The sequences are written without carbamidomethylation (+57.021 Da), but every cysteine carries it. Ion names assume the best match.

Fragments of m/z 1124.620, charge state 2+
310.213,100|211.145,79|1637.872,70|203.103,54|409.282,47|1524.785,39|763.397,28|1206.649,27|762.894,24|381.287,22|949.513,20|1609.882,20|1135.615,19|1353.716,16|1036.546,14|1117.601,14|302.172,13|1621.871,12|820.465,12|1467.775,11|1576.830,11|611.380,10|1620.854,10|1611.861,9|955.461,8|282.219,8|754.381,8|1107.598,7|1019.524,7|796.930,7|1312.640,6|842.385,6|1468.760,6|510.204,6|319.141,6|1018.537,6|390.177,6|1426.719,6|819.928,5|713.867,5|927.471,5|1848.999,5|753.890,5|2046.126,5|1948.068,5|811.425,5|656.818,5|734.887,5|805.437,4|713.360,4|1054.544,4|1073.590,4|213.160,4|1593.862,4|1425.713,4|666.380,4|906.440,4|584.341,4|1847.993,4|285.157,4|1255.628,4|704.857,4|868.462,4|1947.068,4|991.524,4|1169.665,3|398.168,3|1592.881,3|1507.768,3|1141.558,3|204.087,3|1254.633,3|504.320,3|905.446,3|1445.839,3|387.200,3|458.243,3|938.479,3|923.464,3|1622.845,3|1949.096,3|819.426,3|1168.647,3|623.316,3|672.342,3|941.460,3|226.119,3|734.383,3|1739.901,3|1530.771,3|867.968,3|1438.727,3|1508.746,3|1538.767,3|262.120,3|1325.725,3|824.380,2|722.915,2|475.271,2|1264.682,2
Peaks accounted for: y(2) +PS (203.103) | y(3) +V (302.172) | y(6) +PLV (611.380) | y(20)++ (1018.537) | b(2) +VL (213.160) | b(6) (584.341) | b(8) +VH (820.465) | b(9) +E (949.513) | b(10) +S (1036.546) | b(11) +V (1135.615) | b(12) +A (1206.649) | b(13) +F (1353.716) | b(14) +N (1467.775) | b(14)++ (734.383) | b(15) +G (1524.785) | b(15)++ (762.894) | b(16) +I (1637.872) | b(16)++ (819.426) | b(17)++ +P (867.968) | b(18) +L (1847.993) | b(19) +V (1947.068) | b(20) +V (2046.126) | b(7)-NH3 (666.380) | b(10)-NH3 (1019.524) | b(11)-H2O (1117.601) | b(15)-NH3 (1507.768) | b(15)-H2O++ (753.890) | b(15)-NH3++ (754.381) | b(16)-NH3 (1620.854) | a(13) (1325.725) | a(16) (1609.882) | internal IP (211.145) | internal FN (262.120) | internal LGN (285.157) | internal PLV (310.213) | internal FNG (319.141) | internal AFNG (390.177) | internal PLVV (409.282) | b(14)++ M+1 (734.887) | b(15)++ M+1 (763.397) | b(16)++ M+1 (819.928) | b(17)++ M+1 (868.462) | b(16)-NH3 M+1 (1621.871) | b(18) M+1 (1848.999) | b(19) M+1 (1948.068)
Best match: VLGNSLVHESVAFNGIPLVVPS
ID confidence: 0.99
Could also be: none
PTMs: none; Theoretical neutral mass: 2247.2263 Da; Matched intensity: 75%; Cleavages seen: 15 of 21; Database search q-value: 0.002; Neutral mass: 2247.225 Da; Peptide ends: one end was not made by the enzyme; Residues whose order the peaks leave open: V1-L2, G3-L6, V7-H8, P21-S22

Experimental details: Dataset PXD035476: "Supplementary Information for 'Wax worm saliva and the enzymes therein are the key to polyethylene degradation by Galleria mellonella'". Species: Galleria mellonella. Recorded for this sample: material: saliva; time: larva; medium: beeswax. The protease here was trypsin. Run on Q Exactive HF.